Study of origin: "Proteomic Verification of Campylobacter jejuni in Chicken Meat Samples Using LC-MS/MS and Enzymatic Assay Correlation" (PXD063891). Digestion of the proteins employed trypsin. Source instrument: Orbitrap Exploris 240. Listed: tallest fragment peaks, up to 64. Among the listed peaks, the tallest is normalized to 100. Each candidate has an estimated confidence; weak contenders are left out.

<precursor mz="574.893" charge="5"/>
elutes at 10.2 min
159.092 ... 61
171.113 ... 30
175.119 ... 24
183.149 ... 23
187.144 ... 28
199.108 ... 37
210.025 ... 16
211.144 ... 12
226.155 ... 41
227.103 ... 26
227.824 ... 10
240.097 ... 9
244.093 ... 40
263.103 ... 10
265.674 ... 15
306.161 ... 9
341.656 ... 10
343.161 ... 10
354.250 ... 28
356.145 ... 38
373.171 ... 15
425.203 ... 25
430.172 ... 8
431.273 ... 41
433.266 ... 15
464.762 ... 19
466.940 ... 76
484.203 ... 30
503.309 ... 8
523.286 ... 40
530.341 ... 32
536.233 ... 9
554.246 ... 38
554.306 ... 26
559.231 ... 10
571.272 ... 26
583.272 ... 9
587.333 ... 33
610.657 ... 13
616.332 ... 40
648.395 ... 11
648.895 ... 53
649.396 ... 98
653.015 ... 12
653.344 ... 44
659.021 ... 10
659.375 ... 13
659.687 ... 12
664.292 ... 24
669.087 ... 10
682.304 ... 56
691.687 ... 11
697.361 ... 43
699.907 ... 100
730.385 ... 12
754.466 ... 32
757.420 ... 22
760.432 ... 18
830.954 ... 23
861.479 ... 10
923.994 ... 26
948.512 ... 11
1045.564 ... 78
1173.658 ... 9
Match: PTPEEQVDQWFDPKKPSTTEVGAKR
Match confidence: near certain, 99%
Other contenders: nothing close
Modified residues: none; Chemical formula: C127H196N34O42; Calculated monoisotopic mass: 2869.4246 Da; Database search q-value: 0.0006; Observed mass: 2869.429 Da
Peak identities: Imm-W (159.09), a2 (171.11), y1 (175.12), b2 (199.11), internal PK (226.16), internal PE (227.10), internal DQ (244.09), internal FD (263.10), y5 2+ (265.67), internal QVD (343.16), internal PKK (354.25), internal PEE (356.15), b4 (425.20), internal DQW (430.17), y4 (431.27), y13 3+ (466.94), internal PEEQ (484.20), y10 2+ (523.29), y5 (530.34), b5-H2O (536.23), b5 (554.25), y15 3+ (554.31), internal PEEQV (583.27), y11 2+ (587.33), y16 3+ (616.33), y17 3+ (659.02), b6-H2O (664.29), b6 (682.30), y18 3+ (697.36), y13 2+ (699.91), y19 3+ (730.39), y14 2+ (757.42), y7 (760.43), y15 2+ (830.95), y8 (861.48), y16 2+ (923.99), y9 (948.51), y10 (1045.56), y11 (1173.66)